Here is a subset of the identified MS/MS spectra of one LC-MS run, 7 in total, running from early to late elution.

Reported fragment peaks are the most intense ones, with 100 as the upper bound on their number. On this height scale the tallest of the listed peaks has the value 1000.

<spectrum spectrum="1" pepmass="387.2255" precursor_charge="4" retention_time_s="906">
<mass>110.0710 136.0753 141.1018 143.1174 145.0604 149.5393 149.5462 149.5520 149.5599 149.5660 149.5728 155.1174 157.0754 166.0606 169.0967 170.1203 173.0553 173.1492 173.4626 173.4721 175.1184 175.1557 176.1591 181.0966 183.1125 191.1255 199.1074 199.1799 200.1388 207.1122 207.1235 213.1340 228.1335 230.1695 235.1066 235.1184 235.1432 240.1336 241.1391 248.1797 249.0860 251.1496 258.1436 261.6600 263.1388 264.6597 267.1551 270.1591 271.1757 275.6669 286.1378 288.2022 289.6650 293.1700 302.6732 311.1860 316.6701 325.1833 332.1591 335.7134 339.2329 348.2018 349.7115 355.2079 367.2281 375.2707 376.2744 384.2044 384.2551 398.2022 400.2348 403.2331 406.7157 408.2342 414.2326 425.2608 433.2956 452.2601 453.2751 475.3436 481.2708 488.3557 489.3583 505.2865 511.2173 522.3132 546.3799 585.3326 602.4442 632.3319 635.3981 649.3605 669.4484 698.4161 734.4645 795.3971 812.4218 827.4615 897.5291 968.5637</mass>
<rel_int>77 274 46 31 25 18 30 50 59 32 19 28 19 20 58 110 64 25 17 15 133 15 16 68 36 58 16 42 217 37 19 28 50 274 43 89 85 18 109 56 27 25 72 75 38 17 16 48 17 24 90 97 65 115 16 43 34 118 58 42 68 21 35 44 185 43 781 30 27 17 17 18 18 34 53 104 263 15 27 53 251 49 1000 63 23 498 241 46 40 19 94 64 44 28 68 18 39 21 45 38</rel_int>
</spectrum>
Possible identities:
* [TMT6plex]-HNPAYVIPHLR - 99%
Mods: a TMT 6/10/11-plex tag on the N-terminus; Monoisotopic mass: 1544.8779 Da; Bonds covered: 10 of 10; Organism: Chaetomium thermophilum; Order not fixed by the main ion series: none
Fragment matches: 110.0710 is imm. H, 136.0753 is imm. Y, 175.1184 is y1, 213.1340 is y3^2, 230.1695 is cleaved tag, 241.1391 is b2^2, 261.6600 is y4^2, 271.1757 is y2-NH3, 288.2022 is y2, 289.6650 is b3^2, 316.6701 is b4-NH3^2, 325.1833 is b4^2, 332.1591 is internal-PAY, 339.2329 is a1, 348.2018 is internal-IPH, 367.2281 is b1, 398.2022 is b5-NH3^2, 406.7157 is b5^2, 408.2342 is y3-NH3, 425.2608 is y3, 453.2751 is a2, 481.2708 is b2, 505.2865 is y4-NH3, 522.3132 is y4, 632.3319 is b4-NH3, 635.3981 is y5, 649.3605 is b4, 734.4645 is y6, 795.3971 is b5-NH3, 812.4218 is b5, 897.5291 is y7, 968.5637 is y8

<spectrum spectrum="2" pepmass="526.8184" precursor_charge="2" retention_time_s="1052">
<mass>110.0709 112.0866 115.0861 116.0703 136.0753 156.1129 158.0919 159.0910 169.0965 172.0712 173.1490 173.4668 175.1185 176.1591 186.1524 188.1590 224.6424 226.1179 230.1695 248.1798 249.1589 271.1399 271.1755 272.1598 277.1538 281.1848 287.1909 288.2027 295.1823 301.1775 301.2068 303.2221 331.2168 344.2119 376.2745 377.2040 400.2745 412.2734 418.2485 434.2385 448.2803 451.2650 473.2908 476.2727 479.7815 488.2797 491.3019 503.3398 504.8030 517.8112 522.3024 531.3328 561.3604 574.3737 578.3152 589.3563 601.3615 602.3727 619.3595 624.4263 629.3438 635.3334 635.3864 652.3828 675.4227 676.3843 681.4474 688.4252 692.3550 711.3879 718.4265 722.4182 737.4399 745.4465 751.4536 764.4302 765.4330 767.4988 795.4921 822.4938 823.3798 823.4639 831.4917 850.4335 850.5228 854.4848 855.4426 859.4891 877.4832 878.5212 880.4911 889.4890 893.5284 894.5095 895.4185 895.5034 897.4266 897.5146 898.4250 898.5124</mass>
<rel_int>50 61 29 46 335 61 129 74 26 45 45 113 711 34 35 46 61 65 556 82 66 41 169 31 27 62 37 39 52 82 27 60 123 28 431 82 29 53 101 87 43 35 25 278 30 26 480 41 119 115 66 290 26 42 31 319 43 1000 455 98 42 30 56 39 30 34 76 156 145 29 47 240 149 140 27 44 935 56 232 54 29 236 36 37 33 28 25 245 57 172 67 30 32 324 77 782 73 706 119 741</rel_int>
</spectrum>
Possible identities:
* [TMT6plex]-TSLAYIR - 99%
Mods: a TMT 6/10/11-plex tag on the N-terminus; Monoisotopic mass: 1051.6229 Da; Bonds covered: 6 of 6; Organism: Chaetomium thermophilum; Order not fixed by the main ion series: none
Fragment matches: 112.0866 is imm. R-NH3, 136.0753 is imm. Y, 158.0919 is y1-NH3, 175.1185 is y1, 230.1695 is cleaved tag, 271.1755 is y2-NH3, 272.1598 is internal-SLA, 288.2027 is y2, 303.2221 is a1, 331.2168 is b1, 418.2485 is b2, 434.2385 is y3-NH3, 451.2650 is y3, 503.3398 is a3, 517.8112 is prec-H2O^2, 522.3024 is y4, 531.3328 is b3, 574.3737 is a4, 602.3727 is b4, 635.3864 is y5, 722.4182 is y6, 737.4399 is a5, 765.4330 is b5, 850.5228 is a6, 878.5212 is b6

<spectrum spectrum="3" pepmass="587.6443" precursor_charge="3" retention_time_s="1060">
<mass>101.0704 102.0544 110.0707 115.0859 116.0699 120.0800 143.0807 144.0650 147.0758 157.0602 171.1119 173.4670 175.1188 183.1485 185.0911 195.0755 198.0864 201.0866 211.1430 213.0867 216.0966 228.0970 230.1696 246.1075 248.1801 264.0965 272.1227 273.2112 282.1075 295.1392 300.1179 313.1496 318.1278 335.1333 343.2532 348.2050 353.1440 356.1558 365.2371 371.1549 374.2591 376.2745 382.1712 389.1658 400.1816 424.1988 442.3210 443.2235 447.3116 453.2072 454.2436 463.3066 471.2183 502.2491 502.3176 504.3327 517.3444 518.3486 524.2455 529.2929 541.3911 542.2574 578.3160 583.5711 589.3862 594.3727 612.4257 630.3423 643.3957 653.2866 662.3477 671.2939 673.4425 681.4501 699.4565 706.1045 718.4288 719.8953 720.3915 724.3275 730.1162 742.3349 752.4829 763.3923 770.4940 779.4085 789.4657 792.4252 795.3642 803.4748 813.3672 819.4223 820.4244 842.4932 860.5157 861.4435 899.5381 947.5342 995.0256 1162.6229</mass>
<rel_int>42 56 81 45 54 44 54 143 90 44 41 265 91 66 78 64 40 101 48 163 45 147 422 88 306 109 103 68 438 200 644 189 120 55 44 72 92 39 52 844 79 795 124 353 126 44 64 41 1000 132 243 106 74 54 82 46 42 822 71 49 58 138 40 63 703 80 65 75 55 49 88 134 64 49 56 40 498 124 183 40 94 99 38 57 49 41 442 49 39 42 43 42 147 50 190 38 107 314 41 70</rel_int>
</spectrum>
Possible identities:
* [Acetyl]-TSSALPSQSAAEAAAK[TMT6plex] - 99%
Mods: acetylation on the N-terminus and a TMT 6/10/11-plex tag on K16; Monoisotopic mass: 1759.9155 Da; Bonds covered: 12 of 15; Organism: Chaetomium thermophilum; Order not fixed by the main ion series: S7-Q8, S9-A10
Fragment matches: 101.0704 is imm. Q, 102.0544 is imm. E, 115.0859 is internal-AA-CO, 116.0699 is a1, 143.0807 is internal-AA, 144.0650 is b1, 183.1485 is internal-LP-CO, 185.0911 is internal-PS, 198.0864 is internal-SQ-H2O, 201.0866 is internal-AE, 211.1430 is internal-LP, 213.0867 is b2-H2O, 216.0966 is internal-SQ, 228.0970 is internal-SSA-H2O, 230.1696 is cleaved tag, 246.1075 is internal-SSA, 272.1227 is internal-AAE, 295.1392 is internal-PSQ-H2O, 300.1179 is b3-H2O, 313.1496 is internal-PSQ, 318.1278 is b3, 371.1549 is b4-H2O, 376.2745 is y1, 389.1658 is b4, 400.1816 is internal-PSQS, 447.3116 is y2, 471.2183 is internal-PSQSA, 502.2491 is b5, 518.3486 is y3, 529.2929 is y9-H2O^2, 542.2574 is internal-PSQSAA, 589.3862 is y4, 630.3423 is y11^2, 718.4288 is y5, 789.4657 is y6, 842.4932 is y7-H2O, 947.5342 is y8, 1162.6229 is y10
Probably co-isolated: [TMT6plex]-LVVASAEPTC[Carbamidomethyl]QK[TMT6plex] (3+, m/z 587.67): 442.3210 is b2, 504.3327 is y2, 541.3911 is b3, 612.4257 is b4, 699.4565 is b5, 770.4940 is b6, 899.5381 is b7

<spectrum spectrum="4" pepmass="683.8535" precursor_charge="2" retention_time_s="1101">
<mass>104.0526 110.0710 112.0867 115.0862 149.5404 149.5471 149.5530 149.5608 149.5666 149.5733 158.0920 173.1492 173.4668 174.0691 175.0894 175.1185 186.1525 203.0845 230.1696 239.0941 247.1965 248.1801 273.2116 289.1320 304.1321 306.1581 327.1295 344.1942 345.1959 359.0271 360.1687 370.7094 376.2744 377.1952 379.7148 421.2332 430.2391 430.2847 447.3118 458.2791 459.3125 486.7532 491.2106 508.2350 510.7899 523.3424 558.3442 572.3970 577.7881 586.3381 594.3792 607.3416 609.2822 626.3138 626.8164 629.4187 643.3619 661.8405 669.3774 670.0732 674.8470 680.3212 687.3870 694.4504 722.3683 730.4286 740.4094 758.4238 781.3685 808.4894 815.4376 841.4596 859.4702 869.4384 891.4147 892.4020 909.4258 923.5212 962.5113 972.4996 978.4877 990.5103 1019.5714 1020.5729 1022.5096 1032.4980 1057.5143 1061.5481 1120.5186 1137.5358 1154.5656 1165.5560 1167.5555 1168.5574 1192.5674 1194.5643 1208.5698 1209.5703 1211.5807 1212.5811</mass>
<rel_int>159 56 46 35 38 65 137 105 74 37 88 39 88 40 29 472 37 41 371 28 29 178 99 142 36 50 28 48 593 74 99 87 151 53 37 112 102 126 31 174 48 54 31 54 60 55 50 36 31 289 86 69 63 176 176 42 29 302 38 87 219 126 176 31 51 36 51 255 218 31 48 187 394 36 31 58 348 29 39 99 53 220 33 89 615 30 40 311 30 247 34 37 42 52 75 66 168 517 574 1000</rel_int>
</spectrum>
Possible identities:
* [TMT6plex]-DIQTATMAMR - 99%
Mods: a TMT 6/10/11-plex tag on the N-terminus; Monoisotopic mass: 1365.6947 Da; Bonds covered: 9 of 9; Organism: Chaetomium thermophilum; Order not fixed by the main ion series: none
Fragment matches: 104.0526 is imm. M, 112.0867 is imm. R-NH3, 158.0920 is y1-NH3, 175.0894 is internal-MA-CO, 175.1185 is y1, 203.0845 is internal-MA, 230.1696 is cleaved tag, 289.1320 is y2-NH3, 304.1321 is internal-ATM, 306.1581 is y2, 345.1959 is b1, 360.1687 is y3-NH3, 377.1952 is y3, 430.2847 is a2, 458.2791 is b2, 491.2106 is y4-NH3, 508.2350 is y4, 558.3442 is a3, 586.3381 is b3, 609.2822 is y5, 669.3774 is b4-H2O, 674.8470 is prec-H2O^2, 680.3212 is y6, 687.3870 is b4, 730.4286 is a5, 740.4094 is b5-H2O, 758.4238 is b5, 781.3685 is y7, 841.4596 is b6-H2O, 859.4702 is b6, 891.4147 is y8-H2O, 892.4020 is y8-NH3, 909.4258 is y8, 962.5113 is a7, 972.4996 is b7-H2O, 990.5103 is b7, 1022.5096 is y9, 1061.5481 is b8

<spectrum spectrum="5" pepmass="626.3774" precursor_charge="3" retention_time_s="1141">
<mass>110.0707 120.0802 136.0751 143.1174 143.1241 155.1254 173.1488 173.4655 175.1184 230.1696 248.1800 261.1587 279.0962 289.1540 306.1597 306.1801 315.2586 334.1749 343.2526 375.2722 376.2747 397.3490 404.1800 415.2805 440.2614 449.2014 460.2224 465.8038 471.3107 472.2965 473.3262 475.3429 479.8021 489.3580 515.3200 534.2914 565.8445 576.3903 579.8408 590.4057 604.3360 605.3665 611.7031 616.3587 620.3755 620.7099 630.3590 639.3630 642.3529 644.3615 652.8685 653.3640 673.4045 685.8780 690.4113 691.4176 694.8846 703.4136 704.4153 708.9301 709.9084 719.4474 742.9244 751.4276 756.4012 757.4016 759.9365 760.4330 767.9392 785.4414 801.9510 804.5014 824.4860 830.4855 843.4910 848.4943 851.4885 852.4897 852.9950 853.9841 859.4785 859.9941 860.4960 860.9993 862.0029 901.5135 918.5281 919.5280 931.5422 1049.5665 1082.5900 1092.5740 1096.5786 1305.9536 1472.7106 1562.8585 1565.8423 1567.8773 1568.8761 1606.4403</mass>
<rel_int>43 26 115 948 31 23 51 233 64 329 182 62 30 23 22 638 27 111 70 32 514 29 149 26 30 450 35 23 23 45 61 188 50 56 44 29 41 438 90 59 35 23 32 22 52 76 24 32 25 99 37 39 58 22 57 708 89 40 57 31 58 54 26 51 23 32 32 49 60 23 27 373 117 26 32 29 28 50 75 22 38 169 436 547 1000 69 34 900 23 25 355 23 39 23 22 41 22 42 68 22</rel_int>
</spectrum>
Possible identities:
* [TMT6plex]-IEK[TMT6plex]EAEETLK[TMT6plex] - 99%
Mods: a TMT 6/10/11-plex tag on the N-terminus, a TMT 6/10/11-plex tag on K3 and a TMT 6/10/11-plex tag on K10; Monoisotopic mass: 1876.1126 Da; Bonds covered: 9 of 9; Organism: Chaetomium thermophilum; Order not fixed by the main ion series: none
Fragment matches: 230.1696 is cleaved tag, 315.2586 is a1, 343.2526 is b1, 376.2747 is y1, 415.2805 is b3^2, 472.2965 is b2, 479.8021 is b4^2, 489.3580 is y2, 515.3200 is b5^2, 579.8408 is b6^2, 590.4057 is y3, 620.3755 is prec-H2O^3, 620.7099 is prec-H2O^3 13C, 644.3615 is b7^2, 685.8780 is b8-H2O^2, 694.8846 is b8^2, 703.4136 is y8^2, 719.4474 is y4, 751.4276 is b9^2, 767.9392 is y9^2, 830.4855 is y5-H2O, 848.4943 is y5, 901.5135 is y6-H2O, 919.5280 is y6

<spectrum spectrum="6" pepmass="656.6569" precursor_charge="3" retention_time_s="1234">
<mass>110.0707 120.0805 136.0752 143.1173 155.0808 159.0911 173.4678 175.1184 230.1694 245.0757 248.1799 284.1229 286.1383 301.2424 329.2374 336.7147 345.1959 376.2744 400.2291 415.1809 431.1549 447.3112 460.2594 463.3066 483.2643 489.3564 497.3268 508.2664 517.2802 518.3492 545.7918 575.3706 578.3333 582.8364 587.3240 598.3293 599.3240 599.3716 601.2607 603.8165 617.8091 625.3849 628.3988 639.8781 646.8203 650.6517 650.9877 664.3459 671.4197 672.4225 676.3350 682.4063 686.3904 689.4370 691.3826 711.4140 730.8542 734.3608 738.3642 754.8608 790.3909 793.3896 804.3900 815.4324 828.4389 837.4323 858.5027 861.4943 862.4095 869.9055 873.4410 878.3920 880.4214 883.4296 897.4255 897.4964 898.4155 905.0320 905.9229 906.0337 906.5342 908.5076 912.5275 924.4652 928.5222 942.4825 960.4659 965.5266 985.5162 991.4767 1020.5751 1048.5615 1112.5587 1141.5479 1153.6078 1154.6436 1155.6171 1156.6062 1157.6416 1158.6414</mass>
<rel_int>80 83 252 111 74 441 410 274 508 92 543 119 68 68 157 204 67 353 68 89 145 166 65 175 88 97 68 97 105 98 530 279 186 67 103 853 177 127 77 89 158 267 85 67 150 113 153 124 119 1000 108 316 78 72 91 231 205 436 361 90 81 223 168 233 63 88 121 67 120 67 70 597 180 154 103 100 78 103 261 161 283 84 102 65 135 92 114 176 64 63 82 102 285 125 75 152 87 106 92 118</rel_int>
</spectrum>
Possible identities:
* [TMT6plex]-TESESDLSRPEFWR - 99%
Mods: a TMT 6/10/11-plex tag on the N-terminus; Monoisotopic mass: 1966.9588 Da; Bonds covered: 8 of 13; Organism: Chaetomium thermophilum; Order not fixed by the main ion series: T1-E2, S3-E4, S5-D6, S8-R9, P10-E11
Fragment matches: 120.0805 is imm. F, 159.0911 is imm. W, 175.1184 is y1, 230.1694 is cleaved tag, 460.2594 is b2, 508.2664 is y3, 545.7918 is y8^2, 617.8091 is b9^2, 646.8203 is y10^2, 650.6517 is prec-H2O^3, 650.9877 is prec-NH3^3, 676.3350 is b4, 730.8542 is b11^2, 734.3608 is y5, 754.8608 is y12^2, 804.3900 is b12^2, 873.4410 is y6-NH3, 878.3920 is b6, 897.4255 is b13^2, 960.4659 is y7-NH3, 991.4767 is b7

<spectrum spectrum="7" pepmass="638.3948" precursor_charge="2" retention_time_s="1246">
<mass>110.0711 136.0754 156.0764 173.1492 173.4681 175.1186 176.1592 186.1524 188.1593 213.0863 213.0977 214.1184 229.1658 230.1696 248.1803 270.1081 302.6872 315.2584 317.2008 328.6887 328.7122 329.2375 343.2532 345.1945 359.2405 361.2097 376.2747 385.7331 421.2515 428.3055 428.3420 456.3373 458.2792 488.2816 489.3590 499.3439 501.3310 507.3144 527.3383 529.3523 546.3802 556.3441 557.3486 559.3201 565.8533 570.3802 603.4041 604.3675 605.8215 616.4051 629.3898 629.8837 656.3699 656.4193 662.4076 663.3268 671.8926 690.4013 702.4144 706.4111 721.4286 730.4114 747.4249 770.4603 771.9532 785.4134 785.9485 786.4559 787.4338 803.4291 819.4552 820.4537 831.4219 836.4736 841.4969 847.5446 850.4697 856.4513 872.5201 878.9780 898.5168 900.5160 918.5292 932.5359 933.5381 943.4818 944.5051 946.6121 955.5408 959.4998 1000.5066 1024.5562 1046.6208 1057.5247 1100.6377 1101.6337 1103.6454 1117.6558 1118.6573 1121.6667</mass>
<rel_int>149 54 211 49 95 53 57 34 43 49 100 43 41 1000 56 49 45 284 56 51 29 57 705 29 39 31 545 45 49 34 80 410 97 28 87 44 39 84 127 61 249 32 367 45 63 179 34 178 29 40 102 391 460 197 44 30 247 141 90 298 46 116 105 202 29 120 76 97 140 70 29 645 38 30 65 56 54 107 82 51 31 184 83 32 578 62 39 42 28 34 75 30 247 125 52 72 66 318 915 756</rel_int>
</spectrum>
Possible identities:
* [TMT6plex]-LINC[Carbamidomethyl]GLK[TMT6plex] - 99%
Mods: a TMT 6/10/11-plex tag on the N-terminus, carbamidomethylation on C4 and a TMT 6/10/11-plex tag on K7; Monoisotopic mass: 1274.7786 Da; Bonds covered: 6 of 6; Organism: Chaetomium thermophilum; Order not fixed by the main ion series: none
Fragment matches: 230.1696 is cleaved tag, 315.2584 is a1, 343.2532 is b1, 345.1945 is y4-NH3^2, 376.2747 is y1, 428.3420 is a2, 456.3373 is b2, 489.3590 is y2, 529.3523 is y3-NH3, 546.3802 is y3, 570.3802 is b3, 629.3898 is prec-H2O^2, 629.8837 is prec-NH3^2, 702.4144 is a4, 706.4111 is y4, 730.4114 is b4, 787.4338 is b5, 803.4291 is y5-NH3, 820.4537 is y5, 872.5201 is a6, 900.5160 is b6, 933.5381 is y6

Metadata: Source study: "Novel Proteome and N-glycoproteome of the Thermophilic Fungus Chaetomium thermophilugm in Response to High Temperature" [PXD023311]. The sample was obtained from Thermochaetoides thermophila. Peptides were generated by digestion with trypsin. MS/MS on Q Exactive Plus, fragmentation by HCD.